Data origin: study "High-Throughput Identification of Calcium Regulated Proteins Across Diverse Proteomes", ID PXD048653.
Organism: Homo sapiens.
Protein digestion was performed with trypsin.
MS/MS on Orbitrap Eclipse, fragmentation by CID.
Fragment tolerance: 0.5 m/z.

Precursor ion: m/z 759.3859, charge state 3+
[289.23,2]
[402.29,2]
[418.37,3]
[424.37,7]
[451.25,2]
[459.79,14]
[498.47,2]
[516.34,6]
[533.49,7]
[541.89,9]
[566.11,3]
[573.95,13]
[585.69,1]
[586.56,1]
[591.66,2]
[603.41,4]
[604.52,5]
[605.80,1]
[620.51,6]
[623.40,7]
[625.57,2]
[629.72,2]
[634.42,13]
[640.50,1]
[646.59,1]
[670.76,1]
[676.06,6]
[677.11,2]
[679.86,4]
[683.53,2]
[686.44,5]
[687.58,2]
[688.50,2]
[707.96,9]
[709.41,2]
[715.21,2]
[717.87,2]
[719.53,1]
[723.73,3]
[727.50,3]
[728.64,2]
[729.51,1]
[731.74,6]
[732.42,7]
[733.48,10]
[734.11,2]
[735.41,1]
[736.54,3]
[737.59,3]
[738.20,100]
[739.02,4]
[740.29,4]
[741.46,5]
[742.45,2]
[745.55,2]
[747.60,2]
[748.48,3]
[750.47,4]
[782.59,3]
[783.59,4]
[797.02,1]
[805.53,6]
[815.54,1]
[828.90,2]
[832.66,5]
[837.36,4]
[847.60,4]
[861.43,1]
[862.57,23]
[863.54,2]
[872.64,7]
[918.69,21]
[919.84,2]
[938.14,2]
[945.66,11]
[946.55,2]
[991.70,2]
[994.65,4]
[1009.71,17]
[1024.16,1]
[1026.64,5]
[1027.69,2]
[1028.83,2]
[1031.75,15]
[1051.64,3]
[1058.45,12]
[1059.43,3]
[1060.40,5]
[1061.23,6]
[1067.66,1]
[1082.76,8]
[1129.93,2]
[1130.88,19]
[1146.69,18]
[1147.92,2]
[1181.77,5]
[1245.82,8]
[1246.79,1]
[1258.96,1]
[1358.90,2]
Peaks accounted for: 533.49 is b(2); 573.95 is y(10)^2; 604.52 is b(3); 620.51 is y(5); 623.40 is y(11)^2; 634.42 is b(9)^2; 707.96 is b(10)^2; 733.48 is b(4); 736.54 is b(11)^2; 748.48 is y(6); 805.53 is y(7); 847.60 is b(5); 862.57 is y(8); 872.64 is y(16)^2; 918.69 is b(6); 919.84 is b(6) isotope; 994.65 is b(15)^2; 1009.71 is y(9); 1031.75 is b(7); 1051.64 is b(17)^2; 1130.88 is b(8); 1146.69 is y(10); 1245.82 is y(11); 1246.79 is y(11) isotope
Call: [TMTpro]-LDAENAIVHM[Oxidation]GGQW[Dioxidation]LGGR [strong]
Molecular formula: C91[13C]7H155N27[15N]2O31S
Error: +0.8 ppm
Share of listed intensity explained: 39%
Protein match: Nucleolysin TIAR (TIAL1, Q01085)
Protein positions: 149-166